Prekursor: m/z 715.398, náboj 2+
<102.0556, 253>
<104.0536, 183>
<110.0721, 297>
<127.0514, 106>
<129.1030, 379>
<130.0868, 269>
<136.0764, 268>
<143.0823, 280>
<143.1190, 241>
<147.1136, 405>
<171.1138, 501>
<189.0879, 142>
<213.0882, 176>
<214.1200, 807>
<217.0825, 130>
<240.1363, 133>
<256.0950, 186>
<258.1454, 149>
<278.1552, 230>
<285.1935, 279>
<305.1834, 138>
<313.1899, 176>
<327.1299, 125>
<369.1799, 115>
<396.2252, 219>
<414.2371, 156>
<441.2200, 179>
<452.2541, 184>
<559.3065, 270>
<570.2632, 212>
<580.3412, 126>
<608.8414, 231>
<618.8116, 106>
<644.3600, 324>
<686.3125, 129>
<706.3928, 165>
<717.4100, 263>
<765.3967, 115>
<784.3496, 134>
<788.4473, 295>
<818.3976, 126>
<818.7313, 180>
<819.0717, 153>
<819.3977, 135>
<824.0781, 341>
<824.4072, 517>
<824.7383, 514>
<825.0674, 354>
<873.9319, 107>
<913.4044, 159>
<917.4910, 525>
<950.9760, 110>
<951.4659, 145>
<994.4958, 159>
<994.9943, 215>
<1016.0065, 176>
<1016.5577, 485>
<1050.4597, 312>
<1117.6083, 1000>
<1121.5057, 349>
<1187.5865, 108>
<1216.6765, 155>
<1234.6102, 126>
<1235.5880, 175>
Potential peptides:
1. AAAVTVEAHKFSAK	very strong, 99%
PTMs: none; Formula: C64H104N18O19; Share of listed intensity explained: 53%; Bonds covered: 10 of 13; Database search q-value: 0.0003; From protein: Large ribosomal subunit protein uL15 (rplO, A0A4P6HP19); Termini: one end was not made by the enzyme
Peak identities: {"y1": 147.1136, "y3": 305.1834, "y4": 452.2541, "y6": 717.4100, "y7": 788.4473, "y8": 917.4910, "y9": 1016.5577, "y10": 1117.6083, "y10++": 559.3065, "y11": 1216.6765, "y11++": 608.8414, "y12++": 644.3600, "b2": 143.0823, "b3": 214.1200, "b4": 313.1899, "b5": 414.2371, "y1-H2O": 129.1030, "y1-NH3": 130.0868, "b5-H2O": 396.2252, "a4": 285.1935, "p-H2O++": 706.3928, "internal AV-CO": 143.1190, "internal AV": 171.1138, "immonium E": 102.0556, "immonium H": 110.0721}

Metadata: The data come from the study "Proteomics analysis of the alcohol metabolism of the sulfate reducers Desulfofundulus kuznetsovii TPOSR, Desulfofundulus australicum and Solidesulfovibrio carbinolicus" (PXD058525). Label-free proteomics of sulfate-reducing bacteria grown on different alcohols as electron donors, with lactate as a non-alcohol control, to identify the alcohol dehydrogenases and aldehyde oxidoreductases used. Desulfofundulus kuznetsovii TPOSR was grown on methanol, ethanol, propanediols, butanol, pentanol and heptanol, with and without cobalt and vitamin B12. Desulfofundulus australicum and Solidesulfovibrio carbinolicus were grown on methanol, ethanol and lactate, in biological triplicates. Experimental condition: material: cells; genotype: wild type; treatment: electron donor: ethanol; dose: 20 mM; medium: sulfate basal medium with cobalt and vitamin B12; time: mid-exponential phase. The peptides come from proteins digested with trypsin. MS/MS on Orbitrap Exploris 480, fragmentation by HCD.